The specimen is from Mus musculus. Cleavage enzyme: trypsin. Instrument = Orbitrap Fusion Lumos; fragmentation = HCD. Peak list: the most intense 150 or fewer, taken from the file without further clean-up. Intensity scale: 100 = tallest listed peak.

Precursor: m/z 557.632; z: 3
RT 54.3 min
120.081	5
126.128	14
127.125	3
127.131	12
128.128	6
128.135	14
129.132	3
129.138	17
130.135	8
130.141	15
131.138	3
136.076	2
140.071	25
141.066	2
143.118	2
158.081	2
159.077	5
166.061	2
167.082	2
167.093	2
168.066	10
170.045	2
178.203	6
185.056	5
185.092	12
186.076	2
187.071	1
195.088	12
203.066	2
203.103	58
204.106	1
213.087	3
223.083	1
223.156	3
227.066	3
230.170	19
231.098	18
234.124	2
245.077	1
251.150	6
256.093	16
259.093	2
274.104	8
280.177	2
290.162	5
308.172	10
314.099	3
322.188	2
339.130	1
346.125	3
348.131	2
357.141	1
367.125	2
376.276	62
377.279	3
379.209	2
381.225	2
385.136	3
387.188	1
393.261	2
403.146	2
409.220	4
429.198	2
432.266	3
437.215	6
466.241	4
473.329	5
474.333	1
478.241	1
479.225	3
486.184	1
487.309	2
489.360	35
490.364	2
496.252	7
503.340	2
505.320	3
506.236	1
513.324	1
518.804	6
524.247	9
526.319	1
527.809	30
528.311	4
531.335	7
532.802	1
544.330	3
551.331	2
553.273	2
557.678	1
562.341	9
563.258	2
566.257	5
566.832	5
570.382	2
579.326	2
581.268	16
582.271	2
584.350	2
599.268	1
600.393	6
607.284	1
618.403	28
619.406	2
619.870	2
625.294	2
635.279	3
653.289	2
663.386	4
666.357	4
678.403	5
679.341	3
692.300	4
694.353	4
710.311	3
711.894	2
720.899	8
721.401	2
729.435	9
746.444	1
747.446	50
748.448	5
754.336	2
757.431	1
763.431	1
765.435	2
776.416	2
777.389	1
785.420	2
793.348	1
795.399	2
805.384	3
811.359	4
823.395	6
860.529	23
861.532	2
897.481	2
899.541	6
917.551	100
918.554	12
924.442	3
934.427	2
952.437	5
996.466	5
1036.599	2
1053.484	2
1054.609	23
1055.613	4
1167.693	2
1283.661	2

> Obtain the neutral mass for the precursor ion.
1669.874 Da. Working: subtract the proton mass 1.00728 from the m/z, then multiply by 3.

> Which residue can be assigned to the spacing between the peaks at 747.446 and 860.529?
Gap: 113.083 | Match: leucine or isoleucine (L/I) | Residue mass: 113.084

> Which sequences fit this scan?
{"TEDSALHGIEELK(+229.16)": "99%"}

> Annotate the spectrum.
reporter = 126.128, reporter = 127.125, reporter = 127.131, reporter = 128.128, reporter = 128.135, reporter = 129.132, reporter = 129.138, reporter = 130.135, reporter = 130.141, reporter = 131.138, internal-SA-H2O = 141.066, internal-SA = 159.077, internal-HG-CO = 167.093, internal-DS-H2O = 185.056, internal-HG = 195.088, internal-DS = 203.066, a2 = 203.103, a2 isotope = 204.106, b2-H2O = 213.087, internal-LH-CO = 223.156, internal-ED-H2O = 227.066, tag ion = 230.170, b2 = 231.098, internal-ED = 245.077, internal-LH = 251.150, internal-DSA-H2O = 256.093, internal-EE = 259.093, internal-DSA = 274.104, internal-LHG = 308.172, internal-ALH = 322.188, b3 = 346.125, y1 = 376.276, y1 isotope = 377.279, internal-ALHG = 379.209, internal-DSAL = 387.188, internal-EDSA = 403.146, internal-SALH = 409.220, internal-GIEE = 429.198, internal-HGIE = 437.215, b5-H2O = 486.184, y2 = 489.360, y2 isotope = 490.364, y7-H2O 2+ = 518.804, y7 2+ = 527.809, y7 2+ isotope = 528.311, y8 2+ = 584.350, b6-H2O = 599.268, y3-H2O = 600.393, y3 = 618.403, y3 isotope = 619.406, y9 2+ = 619.870, y10 2+ = 663.386, y11-H2O 2+ = 711.894, y11 2+ = 720.899, y11 2+ isotope = 721.401, y4-H2O = 729.435, y4 = 747.446, y4 isotope = 748.448, b7 = 754.336, y12-H2O 2+ = 776.416, y12 2+ = 785.420, b8-H2O = 793.348, b8 = 811.359, y5 = 860.529, y5 isotope = 861.532, y6-H2O = 899.541, y6 = 917.551, y6 isotope = 918.554, b9 = 924.442, y7-H2O = 1036.599, b10 = 1053.484, y7 = 1054.609, y7 isotope = 1055.613, y8 = 1167.693